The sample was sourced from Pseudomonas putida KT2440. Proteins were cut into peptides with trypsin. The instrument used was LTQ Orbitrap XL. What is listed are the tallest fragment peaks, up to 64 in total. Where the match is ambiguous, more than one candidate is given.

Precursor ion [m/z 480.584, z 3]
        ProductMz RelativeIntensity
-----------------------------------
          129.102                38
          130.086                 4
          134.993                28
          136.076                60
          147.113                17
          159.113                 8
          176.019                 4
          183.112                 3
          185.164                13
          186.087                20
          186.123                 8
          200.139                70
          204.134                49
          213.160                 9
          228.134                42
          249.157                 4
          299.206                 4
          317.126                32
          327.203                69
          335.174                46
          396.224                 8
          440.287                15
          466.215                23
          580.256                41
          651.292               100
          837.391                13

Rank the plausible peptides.
* NLVLYSVANMMGK [confident, 99%]

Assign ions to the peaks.
147.113 y1 | 204.134 y2 | 335.174 y3 | 466.215 y4 | 580.256 y5 | 651.292 y6 | 837.391 y8 | 228.134 b2 | 327.203 b3 | 440.287 b4 | 129.102 y1-H2O | 130.086 y1-NH3 | 186.123 y2-H2O | 200.139 a2 | 299.206 a3 | 185.164 internal-LV-CO | 186.087 internal-AN | 213.160 internal-LV | 317.126 internal-ANM | 136.076 Y immonium